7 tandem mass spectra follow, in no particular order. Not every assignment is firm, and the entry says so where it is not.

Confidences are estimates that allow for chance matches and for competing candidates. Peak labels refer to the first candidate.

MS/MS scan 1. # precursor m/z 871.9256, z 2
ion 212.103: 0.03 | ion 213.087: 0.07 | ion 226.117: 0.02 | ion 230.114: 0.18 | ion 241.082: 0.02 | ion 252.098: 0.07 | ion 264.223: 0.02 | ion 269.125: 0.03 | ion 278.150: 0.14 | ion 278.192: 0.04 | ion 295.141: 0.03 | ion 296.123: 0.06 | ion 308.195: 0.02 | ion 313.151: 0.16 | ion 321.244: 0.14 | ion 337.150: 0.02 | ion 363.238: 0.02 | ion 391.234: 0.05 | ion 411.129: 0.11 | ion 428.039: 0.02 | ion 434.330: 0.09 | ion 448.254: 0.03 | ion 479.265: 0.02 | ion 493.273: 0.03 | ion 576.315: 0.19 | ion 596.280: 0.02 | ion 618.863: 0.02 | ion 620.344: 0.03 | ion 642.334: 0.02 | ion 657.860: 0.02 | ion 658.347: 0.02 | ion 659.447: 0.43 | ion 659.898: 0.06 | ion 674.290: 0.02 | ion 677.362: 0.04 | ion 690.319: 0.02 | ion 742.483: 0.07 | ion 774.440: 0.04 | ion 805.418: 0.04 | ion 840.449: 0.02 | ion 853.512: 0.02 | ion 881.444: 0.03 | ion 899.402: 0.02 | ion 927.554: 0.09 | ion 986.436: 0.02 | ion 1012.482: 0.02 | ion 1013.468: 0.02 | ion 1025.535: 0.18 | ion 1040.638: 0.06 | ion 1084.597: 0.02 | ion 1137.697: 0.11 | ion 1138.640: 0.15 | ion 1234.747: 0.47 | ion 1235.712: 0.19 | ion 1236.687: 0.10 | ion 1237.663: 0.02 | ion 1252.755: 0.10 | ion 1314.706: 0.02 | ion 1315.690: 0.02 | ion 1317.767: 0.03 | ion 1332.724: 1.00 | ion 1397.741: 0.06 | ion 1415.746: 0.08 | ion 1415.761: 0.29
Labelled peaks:
* 212.103 = b2-H2O
* 213.087 = b2-NH3
* 226.117 = internal-PQ
* 230.114 = b2
* 264.223 = y2
* 308.195 = internal-PPL
* 313.151 = b3-H3PO4
* 321.244 = y3
* 411.129 = b3
* 434.330 = y4
* 620.344 = b6-H3PO4
* 657.860 = y12-H2O++
* 658.347 = y12-NH3++
* 659.447 = y6
* 674.290 = internal-PPLGQT[+79.9663]
* 677.362 = b7-H3PO4
* 742.483 = y7-H3PO4
* 805.418 = b8-H3PO4
* 840.449 = y7
* 927.554 = y9-H3PO4
* 986.436 = b9-H3PO4
* 1025.535 = y9
* 1040.638 = y10-H3PO4
* 1137.697 = y11-H3PO4
* 1234.747 = y12-H3PO4
* 1314.706 = y12-H2O
* 1315.690 = y12-NH3
* 1332.724 = y12
* 1415.761 = y13-H3PO4
Best match: TQT[+79.9663]PPLGQT[+79.9663]PQLGLK[+4.0251]
Estimated confidence: confident
Lower-ranked matches: none
Calculated mass: 1741.8355 Da; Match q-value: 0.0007

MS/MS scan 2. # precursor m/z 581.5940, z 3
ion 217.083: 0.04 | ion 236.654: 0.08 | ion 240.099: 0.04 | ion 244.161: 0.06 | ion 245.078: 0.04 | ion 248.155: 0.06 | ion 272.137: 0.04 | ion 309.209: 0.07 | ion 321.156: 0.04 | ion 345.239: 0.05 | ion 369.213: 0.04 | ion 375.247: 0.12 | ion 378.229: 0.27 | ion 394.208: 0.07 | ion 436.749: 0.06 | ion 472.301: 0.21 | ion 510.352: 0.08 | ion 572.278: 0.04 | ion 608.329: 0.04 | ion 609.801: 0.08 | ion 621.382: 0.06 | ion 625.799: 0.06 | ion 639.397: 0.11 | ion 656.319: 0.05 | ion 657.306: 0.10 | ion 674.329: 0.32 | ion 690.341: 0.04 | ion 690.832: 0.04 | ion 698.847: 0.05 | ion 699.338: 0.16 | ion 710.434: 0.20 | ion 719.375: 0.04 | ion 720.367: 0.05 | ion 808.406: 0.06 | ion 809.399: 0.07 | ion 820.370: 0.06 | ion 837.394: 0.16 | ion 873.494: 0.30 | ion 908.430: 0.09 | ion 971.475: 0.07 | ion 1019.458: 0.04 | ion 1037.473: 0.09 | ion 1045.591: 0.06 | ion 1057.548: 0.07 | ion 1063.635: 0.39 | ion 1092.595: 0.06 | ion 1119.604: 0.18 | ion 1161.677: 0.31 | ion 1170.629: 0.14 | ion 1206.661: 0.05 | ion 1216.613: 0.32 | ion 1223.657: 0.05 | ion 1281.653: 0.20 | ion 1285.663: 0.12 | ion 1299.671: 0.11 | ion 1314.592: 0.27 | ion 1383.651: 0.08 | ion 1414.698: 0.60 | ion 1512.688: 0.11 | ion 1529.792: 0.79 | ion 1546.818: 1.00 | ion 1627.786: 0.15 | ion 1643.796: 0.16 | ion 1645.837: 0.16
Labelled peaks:
* 248.155 = b2
* 309.209 = y3
* 378.229 = y4-H3PO4
* 510.352 = y5-H3PO4
* 608.329 = y5
* 639.397 = y6-H3PO4
* 674.329 = b6-H3PO4
* 699.338 = y12-H3PO4++
* 710.434 = y7-H3PO4
* 808.406 = y7
* 837.394 = b7-H3PO4
* 873.494 = y8-H3PO4
* 908.430 = b8-H3PO4
* 971.475 = y8
* 1037.473 = b9-H3PO4
* 1512.688 = y13-H3PO4
Best match: K[+4.0251]DELS[+79.9663]DYAEK[+4.0251]S[+79.9663]TGK[+4.0251]
Estimated confidence: fairly confident
Lower-ranked matches: K[+4.0251]DELS[+79.9663]DYAEK[+4.0251]ST[+79.9663]GK[+4.0251] - doubtful
Calculated mass: 1741.7602 Da; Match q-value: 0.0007

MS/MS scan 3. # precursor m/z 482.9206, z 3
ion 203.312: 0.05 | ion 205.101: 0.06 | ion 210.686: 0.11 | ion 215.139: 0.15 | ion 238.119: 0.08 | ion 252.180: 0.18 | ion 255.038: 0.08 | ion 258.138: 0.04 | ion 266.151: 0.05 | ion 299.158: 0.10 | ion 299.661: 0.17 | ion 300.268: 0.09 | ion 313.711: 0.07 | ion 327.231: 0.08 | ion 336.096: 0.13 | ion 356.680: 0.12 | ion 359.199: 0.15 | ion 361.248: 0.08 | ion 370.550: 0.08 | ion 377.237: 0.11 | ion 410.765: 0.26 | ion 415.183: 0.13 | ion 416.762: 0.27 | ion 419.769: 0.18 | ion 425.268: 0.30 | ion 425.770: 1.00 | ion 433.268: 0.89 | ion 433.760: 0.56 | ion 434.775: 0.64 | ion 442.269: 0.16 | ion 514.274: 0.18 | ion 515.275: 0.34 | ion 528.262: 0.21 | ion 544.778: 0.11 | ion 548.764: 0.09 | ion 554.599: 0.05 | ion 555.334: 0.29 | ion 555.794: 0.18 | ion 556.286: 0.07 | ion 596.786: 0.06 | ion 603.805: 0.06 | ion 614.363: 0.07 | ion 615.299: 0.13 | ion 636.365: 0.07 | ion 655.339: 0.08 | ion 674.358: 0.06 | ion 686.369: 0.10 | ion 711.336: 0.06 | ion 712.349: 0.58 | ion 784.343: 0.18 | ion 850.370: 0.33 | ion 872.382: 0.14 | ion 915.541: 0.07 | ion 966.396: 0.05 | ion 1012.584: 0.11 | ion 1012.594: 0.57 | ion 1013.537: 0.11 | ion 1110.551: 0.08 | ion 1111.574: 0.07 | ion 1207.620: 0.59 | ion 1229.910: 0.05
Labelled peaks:
* 377.237 = y3
* 555.334 = y10-H3PO4++
* 555.794 = y9++
* 686.369 = y6-H3PO4
* 784.343 = y6
* 915.541 = y8-H3PO4
* 1012.594 = y9-H3PO4
* 1110.551 = y9
* 1207.620 = y10
Best match: APAPPPK[+4.0251]PET[+79.9663]PEK[+4.0251]
Estimated confidence: tentative
Lower-ranked matches: none

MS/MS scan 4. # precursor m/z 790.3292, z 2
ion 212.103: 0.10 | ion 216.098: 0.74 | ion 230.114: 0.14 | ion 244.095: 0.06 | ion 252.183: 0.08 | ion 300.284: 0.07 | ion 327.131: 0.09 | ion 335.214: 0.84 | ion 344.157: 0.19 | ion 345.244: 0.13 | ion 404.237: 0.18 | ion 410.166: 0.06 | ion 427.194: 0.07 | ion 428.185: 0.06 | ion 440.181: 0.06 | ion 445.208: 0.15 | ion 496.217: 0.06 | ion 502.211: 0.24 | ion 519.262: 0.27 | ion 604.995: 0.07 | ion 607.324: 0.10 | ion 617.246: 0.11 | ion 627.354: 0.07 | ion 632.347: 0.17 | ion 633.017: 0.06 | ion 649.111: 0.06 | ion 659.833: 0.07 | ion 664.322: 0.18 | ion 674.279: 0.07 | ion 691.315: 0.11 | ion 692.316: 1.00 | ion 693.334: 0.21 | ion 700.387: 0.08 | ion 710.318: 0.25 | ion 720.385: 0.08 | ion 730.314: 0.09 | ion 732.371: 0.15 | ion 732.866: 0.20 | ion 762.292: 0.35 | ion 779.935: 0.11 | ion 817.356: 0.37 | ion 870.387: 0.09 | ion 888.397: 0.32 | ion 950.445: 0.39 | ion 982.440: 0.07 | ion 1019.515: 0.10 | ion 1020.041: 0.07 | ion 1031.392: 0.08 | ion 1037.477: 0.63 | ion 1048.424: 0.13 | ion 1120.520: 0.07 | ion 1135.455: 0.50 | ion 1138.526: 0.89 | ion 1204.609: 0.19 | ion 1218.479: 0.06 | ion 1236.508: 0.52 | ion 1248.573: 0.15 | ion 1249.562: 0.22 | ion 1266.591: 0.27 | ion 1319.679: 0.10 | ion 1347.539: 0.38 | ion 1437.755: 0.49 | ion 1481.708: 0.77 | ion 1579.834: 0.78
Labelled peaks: -
Best match: no confident match

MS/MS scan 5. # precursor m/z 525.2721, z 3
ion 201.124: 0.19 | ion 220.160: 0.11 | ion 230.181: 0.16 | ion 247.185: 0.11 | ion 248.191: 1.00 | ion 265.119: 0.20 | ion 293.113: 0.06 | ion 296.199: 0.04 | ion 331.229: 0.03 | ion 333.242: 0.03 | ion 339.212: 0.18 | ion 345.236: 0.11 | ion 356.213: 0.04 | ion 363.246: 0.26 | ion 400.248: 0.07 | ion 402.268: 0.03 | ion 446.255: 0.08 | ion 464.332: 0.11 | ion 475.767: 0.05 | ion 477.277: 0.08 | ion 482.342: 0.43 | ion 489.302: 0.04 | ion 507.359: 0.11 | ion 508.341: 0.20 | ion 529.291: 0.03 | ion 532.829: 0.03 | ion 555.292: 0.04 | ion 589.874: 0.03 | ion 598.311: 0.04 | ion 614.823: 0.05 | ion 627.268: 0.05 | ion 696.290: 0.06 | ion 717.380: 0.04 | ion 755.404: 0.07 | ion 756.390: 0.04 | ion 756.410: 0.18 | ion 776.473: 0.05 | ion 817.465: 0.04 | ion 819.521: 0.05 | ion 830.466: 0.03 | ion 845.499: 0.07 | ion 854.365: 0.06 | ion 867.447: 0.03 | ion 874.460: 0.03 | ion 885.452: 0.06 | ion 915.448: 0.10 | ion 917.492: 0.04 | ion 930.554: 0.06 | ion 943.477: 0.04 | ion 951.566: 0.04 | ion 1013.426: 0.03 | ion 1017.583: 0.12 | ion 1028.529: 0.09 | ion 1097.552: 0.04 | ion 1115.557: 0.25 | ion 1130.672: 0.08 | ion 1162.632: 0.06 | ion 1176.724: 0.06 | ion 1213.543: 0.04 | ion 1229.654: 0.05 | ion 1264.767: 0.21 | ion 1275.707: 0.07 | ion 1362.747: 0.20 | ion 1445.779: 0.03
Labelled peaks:
* 201.124 = b2
* 230.181 = y2-H2O
* 248.191 = y2
* 296.199 = b3-H2O
* 331.229 = internal-PTK[+4.0251]
* 333.242 = internal-LSK[+4.0251]
* 446.255 = y4-H3PO4
* 614.823 = b11-H3PO4++
* 627.268 = internal-PTK[+4.0251]T[+79.9663]D
* 776.473 = y7-H3PO4
* 874.460 = y7
* 943.477 = y8-H3PO4
* 1162.632 = y10-H3PO4
* 1275.707 = y11-H3PO4
* 1362.747 = y12-H3PO4
Best match: ISLSK[+4.0251]S[+79.9663]PTK[+4.0251]T[+79.9663]DPK[+4.0251]
Estimated confidence: leaning
Lower-ranked matches: ISLSK[+4.0251]S[+79.9663]PT[+79.9663]K[+4.0251]TDPK[+4.0251] - doubtful; ISLS[+79.9663]K[+4.0251]SPTK[+4.0251]T[+79.9663]DPK[+4.0251] - doubtful

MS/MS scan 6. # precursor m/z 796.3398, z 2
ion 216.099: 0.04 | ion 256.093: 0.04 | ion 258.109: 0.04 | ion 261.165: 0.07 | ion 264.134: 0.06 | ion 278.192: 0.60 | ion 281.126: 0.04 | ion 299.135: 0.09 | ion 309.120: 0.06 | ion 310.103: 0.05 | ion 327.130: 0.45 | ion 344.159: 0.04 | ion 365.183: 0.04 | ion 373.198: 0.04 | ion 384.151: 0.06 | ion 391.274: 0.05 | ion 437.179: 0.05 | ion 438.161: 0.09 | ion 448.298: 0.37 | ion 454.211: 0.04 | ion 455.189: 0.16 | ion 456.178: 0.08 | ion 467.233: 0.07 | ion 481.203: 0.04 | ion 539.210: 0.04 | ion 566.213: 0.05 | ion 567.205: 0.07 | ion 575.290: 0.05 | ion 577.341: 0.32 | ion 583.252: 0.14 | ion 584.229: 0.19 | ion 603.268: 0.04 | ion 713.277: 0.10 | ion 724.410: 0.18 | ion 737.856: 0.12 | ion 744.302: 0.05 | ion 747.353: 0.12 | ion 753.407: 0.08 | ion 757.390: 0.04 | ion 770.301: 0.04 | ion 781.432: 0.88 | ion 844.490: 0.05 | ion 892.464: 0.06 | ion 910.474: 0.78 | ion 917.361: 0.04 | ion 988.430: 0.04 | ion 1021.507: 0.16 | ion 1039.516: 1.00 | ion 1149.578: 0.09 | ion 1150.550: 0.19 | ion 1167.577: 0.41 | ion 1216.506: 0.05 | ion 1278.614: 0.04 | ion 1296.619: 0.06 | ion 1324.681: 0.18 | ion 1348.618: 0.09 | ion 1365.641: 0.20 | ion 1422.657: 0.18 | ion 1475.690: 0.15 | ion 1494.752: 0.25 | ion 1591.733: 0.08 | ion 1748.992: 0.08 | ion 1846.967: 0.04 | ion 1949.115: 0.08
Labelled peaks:
* 258.109 = internal-EQ
* 261.165 = y2-NH3
* 278.192 = y2
* 327.130 = b4-H3PO4
* 391.274 = y3
* 448.298 = y4
* 455.189 = b5-H3PO4
* 575.290 = y10-H2O++
* 577.341 = y5
* 584.229 = b6-H3PO4
* 713.277 = b7-H3PO4
* 724.410 = y6
* 747.353 = precursor-H3PO4++
* 770.301 = b8-H3PO4
* 781.432 = y7
* 892.464 = y8-H2O
* 910.474 = y8
* 917.361 = b9-H3PO4
* 1021.507 = y9-H2O
* 1039.516 = y9
* 1150.550 = y10-NH3
* 1167.577 = y10
* 1216.506 = b12-H3PO4
* 1278.614 = y11-H2O
* 1296.619 = y11
* 1365.641 = y12-H3PO4
* 1422.657 = y13-H3PO4
Best match: AGS[+79.9663]EQEEGFEGLPR[+6.0201]
Estimated confidence: confident
Lower-ranked matches: none
Calculated mass: 1590.6659 Da; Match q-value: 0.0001

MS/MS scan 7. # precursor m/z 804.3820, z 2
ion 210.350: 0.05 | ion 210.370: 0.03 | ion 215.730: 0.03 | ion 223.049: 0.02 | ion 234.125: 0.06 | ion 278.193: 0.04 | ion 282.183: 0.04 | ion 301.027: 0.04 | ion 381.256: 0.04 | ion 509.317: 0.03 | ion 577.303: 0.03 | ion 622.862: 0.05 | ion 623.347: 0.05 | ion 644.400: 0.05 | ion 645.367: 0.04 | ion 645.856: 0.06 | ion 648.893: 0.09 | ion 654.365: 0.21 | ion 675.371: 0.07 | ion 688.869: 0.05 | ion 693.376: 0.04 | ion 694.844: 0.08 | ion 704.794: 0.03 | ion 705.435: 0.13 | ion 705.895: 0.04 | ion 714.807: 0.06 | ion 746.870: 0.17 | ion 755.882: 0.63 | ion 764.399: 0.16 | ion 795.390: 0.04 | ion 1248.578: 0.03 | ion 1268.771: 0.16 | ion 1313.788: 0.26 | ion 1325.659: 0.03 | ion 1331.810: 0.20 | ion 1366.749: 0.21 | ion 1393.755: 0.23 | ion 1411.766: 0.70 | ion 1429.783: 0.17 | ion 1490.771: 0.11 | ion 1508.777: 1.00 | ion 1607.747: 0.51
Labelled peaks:
* 381.256 = y3
* 509.317 = y4
* 654.365 = y11-H3PO4++
* 694.844 = y11-NH3++
* 705.435 = y6
* 795.390 = precursor-H2O++
Best match: SDQR[+6.0201]ENS[+79.9663]PVQSIR[+6.0201]
Estimated confidence: tentative
Lower-ranked matches: none

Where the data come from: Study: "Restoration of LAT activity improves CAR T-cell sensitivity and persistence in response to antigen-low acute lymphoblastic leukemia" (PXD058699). organism=Homo sapiens. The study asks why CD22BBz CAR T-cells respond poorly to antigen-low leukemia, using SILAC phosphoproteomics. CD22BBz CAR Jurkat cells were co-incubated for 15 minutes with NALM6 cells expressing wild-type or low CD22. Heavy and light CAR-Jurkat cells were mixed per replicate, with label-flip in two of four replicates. Cleaved with trypsin. Spectra from Q Exactive HF-X. Fragment peaks have been charge-reduced to 1+ wherever their charge could be determined.